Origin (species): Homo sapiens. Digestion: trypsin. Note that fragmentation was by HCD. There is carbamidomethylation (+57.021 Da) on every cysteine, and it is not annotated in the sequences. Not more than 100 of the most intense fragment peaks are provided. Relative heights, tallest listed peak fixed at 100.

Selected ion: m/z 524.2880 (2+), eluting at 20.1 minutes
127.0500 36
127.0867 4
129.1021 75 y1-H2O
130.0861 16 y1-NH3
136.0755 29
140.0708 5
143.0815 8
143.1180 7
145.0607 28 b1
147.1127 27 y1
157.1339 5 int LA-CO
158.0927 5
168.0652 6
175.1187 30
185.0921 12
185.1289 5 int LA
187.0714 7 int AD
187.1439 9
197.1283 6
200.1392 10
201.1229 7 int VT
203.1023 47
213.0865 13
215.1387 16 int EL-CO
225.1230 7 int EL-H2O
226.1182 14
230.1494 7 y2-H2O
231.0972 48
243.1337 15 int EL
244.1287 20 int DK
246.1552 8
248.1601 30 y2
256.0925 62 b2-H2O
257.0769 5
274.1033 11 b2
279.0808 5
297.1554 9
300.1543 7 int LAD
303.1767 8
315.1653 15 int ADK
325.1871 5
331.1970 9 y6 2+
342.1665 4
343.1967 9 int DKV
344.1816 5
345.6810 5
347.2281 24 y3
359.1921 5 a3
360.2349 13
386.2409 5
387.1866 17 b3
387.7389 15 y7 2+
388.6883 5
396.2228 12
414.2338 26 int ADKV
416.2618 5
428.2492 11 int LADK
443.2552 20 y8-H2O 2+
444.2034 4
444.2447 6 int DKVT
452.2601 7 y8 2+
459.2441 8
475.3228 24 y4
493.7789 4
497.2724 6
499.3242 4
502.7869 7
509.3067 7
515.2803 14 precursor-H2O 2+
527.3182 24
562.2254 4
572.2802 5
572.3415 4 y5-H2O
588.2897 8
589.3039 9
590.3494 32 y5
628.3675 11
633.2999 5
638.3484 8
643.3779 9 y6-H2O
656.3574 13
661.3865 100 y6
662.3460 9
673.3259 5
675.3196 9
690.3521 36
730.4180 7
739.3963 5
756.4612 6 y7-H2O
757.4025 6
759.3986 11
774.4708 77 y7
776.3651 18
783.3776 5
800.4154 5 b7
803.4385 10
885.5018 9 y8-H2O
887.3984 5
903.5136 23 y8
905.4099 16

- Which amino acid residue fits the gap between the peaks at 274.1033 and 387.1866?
  Taking the difference yields 113.0833, in agreement with leucine or isoleucine (L/I), residue mass 113.0841.

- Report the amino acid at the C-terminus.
  That is lysine (K).

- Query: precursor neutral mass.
  Multiplying (m/z − 1.00728) by 2 gives a neutral mass of 1046.561 Da.

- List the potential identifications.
    (+43.01)-TELADKVTK	high

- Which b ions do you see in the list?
  b1, b2, b3 and b7.